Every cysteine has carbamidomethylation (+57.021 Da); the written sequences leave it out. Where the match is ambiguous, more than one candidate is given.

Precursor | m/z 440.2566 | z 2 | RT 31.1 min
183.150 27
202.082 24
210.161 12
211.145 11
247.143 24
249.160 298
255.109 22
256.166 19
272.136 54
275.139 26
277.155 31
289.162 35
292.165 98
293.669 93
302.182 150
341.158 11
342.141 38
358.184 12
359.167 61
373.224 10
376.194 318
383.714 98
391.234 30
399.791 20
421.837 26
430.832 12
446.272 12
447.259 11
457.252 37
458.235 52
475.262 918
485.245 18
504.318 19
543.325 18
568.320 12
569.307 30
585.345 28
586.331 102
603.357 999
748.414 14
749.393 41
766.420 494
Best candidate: IYKVSNR
Reliability: almost certain, 99%
Mods: none | Calculated monoisotopic mass: 878.4974 Da | Backbone bonds with an ion: 5 of 6 | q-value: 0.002 | Stretches of unproven order: N6-R7
Ions assigned:
y2 289.162
y3 376.194
y4 475.262
y5 603.357
y5²⁺ 302.182
y6 766.420
y6²⁺ 383.714
b2 277.155
b4 504.318
y2-NH3 272.136
y3-H2O 358.184
y3-NH3 359.167
y4-H2O 457.252
y4-NH3 458.235
y5-H2O 585.345
y5-NH3 586.331
y5-NH3²⁺ 293.669
y6-H2O 748.414
y6-NH3 749.393
a2 249.160
internal-SN 202.082
internal-YK 292.165
internal-YKV 391.234

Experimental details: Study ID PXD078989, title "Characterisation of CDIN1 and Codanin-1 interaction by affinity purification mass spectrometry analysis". Sample species: Homo sapiens. Sample conditions: strain: HUDEP-2. Protease used: trypsin. Spectra from Q Exactive, fragmentation method HCD.